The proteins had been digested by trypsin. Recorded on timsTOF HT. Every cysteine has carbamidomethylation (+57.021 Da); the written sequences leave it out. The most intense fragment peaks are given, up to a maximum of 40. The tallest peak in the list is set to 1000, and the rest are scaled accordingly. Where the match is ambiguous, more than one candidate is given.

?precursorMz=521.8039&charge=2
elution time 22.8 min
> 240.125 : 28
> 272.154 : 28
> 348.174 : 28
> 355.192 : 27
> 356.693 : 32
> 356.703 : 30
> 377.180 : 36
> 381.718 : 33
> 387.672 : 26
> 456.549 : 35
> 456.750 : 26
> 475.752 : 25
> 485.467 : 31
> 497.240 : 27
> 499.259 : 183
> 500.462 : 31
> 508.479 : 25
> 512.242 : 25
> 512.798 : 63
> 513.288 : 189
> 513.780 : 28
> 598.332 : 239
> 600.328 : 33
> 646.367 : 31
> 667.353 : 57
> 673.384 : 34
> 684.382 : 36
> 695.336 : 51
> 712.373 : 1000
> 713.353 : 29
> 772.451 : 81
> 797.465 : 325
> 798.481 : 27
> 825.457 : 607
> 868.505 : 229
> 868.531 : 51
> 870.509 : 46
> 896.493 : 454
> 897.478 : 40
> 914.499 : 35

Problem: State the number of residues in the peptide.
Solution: Residues: 9.

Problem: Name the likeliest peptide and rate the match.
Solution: {"NRVEVNLAK": "99%"}

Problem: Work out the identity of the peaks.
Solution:
  348.174 b6-NH3 2+
  356.693 b6 2+
  499.259 b4
  512.798 precursor-H2O 2+
  513.288 precursor-NH3 2+
  598.332 b5
  673.384 y6
  684.382 a6
  695.336 b6-NH3
  712.373 b6
  772.451 y7
  797.465 a7
  825.457 b7
  896.493 b8

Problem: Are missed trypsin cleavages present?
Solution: Yes, 1; the enzyme did not cut after R2.

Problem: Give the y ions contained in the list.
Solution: y6 and y7.

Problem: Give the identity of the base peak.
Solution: m/z 712.373 is identified as b6, representing the first 6 residues (NRVEVN), charge 1+.